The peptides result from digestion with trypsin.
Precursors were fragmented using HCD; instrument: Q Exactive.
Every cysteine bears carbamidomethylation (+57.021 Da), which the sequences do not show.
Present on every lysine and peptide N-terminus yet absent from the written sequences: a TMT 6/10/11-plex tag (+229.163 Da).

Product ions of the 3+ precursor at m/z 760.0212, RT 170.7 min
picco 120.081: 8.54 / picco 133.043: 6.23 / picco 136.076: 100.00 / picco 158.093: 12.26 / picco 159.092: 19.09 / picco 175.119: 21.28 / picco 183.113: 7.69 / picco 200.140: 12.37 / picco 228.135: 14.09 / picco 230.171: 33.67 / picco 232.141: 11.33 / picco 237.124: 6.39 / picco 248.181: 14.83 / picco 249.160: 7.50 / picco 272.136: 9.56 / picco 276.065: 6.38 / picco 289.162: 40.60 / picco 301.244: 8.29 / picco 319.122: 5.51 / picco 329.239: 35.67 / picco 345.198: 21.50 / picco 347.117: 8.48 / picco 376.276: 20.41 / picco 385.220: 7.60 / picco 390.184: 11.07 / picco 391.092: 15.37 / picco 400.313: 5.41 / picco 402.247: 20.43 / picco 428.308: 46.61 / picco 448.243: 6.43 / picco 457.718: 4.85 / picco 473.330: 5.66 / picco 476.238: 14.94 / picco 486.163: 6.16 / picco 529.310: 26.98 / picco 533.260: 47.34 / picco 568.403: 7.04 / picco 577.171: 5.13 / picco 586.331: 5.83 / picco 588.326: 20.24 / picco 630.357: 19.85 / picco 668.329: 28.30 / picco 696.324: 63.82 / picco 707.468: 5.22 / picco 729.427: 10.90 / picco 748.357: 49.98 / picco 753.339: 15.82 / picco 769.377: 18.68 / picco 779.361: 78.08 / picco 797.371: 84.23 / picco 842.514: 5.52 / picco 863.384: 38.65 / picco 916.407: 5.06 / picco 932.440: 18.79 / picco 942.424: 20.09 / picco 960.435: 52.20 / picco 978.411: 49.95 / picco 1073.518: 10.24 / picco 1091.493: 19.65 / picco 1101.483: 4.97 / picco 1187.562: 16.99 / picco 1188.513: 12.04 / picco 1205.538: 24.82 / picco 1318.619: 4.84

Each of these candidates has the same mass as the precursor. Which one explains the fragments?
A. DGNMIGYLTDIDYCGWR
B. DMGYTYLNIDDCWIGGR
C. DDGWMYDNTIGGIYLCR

B, DMGYTYLNIDDCWIGGR. Counting the matched b and y ions gives 2 for A, 19 for B and 2 for C.

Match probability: 99%
Explained peaks:
* 133.043 = imm(C(cam))
* 136.076 = imm(Y)
* 158.093 = y1-17
* 159.092 = imm(W)
* 175.119 = y1
* 200.140 = internal LN-28
* 228.135 = internal LN
* 230.171 = cleaved tag
* 232.141 = y2
* 272.136 = y3-17
* 276.065 = internal DC
* 289.162 = y3
* 319.122 = internal CW-28
* 345.198 = b1
* 347.117 = internal CW
* 385.220 = y4-17
* 391.092 = internal DDC
* 402.247 = y4
* 448.243 = a2
* 476.238 = b2
* 533.260 = b3
* 577.171 = internal DDCW
* 588.326 = y5
* 668.329 = a4
* 696.324 = b4
* 748.357 = y6
* 769.377 = a5
* 779.361 = b5-18
* 797.371 = b5
* 863.384 = y7
* 932.440 = a6
* 942.424 = b6-18
* 960.435 = b6
* 978.411 = y8
* 1073.518 = b7
* 1091.493 = y9
* 1187.562 = b8
* 1188.513 = y10-17
* 1205.538 = y10
* 1318.619 = y11